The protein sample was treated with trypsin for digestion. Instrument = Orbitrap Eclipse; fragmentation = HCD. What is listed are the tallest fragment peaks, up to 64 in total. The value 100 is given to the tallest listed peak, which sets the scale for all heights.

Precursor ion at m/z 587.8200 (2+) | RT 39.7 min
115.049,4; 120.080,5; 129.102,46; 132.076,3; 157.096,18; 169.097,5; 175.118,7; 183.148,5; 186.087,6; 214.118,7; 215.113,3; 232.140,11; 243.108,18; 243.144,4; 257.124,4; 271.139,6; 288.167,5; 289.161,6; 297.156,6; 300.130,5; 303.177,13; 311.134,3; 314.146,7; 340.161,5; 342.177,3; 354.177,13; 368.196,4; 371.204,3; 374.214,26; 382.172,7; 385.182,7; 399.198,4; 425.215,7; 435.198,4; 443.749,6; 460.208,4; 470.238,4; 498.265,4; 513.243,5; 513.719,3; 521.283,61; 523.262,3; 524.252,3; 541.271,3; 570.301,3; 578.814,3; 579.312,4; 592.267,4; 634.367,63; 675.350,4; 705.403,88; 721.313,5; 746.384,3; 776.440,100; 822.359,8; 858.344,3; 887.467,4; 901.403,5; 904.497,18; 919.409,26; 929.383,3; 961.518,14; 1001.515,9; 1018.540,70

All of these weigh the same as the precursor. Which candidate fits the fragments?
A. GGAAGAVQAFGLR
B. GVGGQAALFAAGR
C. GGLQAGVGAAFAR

GVGGQAALFAAGR, listed as B. Matches (b and y ions) = 6 for A, 17 for B and 2 for C.

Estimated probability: 0.99
Peaks accounted for:
m/z 115.05: internal GG
m/z 120.08: imm F
m/z 129.10: a2
m/z 157.10: b2
m/z 175.12: y1
m/z 186.09: internal GQ
m/z 214.12: b3
m/z 215.11: y2-17
m/z 232.14: y2
m/z 243.11: internal GGQ
m/z 243.14: a4
m/z 257.12: internal GQA
m/z 271.14: b4
m/z 303.18: y3
m/z 314.15: internal GGQA
m/z 342.18: internal VGGQ
m/z 371.20: a5
m/z 374.21: y4
m/z 382.17: b5-17
m/z 399.20: b5
m/z 470.24: b6
m/z 521.28: y5
m/z 523.26: b7-18
m/z 541.27: b7
m/z 578.81: precursor-18^2+
m/z 579.31: precursor-18^2+ isotope
m/z 634.37: y6
m/z 705.40: y7
m/z 776.44: y8
m/z 887.47: y9-17
m/z 904.50: y9
m/z 961.52: y10
m/z 1001.52: y11-17
m/z 1018.54: y11
Another precursor seems to contribute: FSALQQAVPTESTDNR (3+), giving y2 289.16, y5 592.27, y6 721.31, b7 746.38, y7 822.36, y8 919.41